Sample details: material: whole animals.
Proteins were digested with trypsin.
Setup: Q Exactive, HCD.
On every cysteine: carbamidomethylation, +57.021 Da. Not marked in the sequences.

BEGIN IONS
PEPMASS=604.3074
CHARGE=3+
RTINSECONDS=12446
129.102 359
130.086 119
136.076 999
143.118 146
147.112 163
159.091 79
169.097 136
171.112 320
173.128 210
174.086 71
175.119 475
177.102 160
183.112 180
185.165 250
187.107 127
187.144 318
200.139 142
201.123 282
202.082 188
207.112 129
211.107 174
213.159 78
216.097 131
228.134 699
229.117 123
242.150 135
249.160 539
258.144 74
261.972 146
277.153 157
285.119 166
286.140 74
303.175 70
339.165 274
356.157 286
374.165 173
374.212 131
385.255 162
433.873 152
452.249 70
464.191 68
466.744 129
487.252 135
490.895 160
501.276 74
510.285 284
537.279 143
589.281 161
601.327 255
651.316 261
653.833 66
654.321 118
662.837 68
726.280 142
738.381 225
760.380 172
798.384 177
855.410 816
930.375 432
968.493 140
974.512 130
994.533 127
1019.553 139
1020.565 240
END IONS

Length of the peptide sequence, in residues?
17 residues.

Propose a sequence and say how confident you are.
NSTAIPTGTIGFNYAQR - 0.99

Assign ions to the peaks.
[(136.076, "Y immonium"), (174.086, "a2"), (175.119, "y1"), (202.082, "b2"), (285.119, "b3-H2O"), (303.175, "y2"), (356.157, "b4-H2O"), (374.165, "b4"), (374.212, "y3"), (487.252, "b5"), (537.279, "y4"), (651.316, "y5"), (653.833, "y12-H2O++"), (654.321, "y12-NH3++"), (662.837, "y12++"), (798.384, "y6"), (855.410, "y7"), (968.493, "y8")]

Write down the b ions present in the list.
b2, b4 and b5.

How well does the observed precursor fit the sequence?
The m/z calculates to 604.3076, so the error is -0.3 ppm.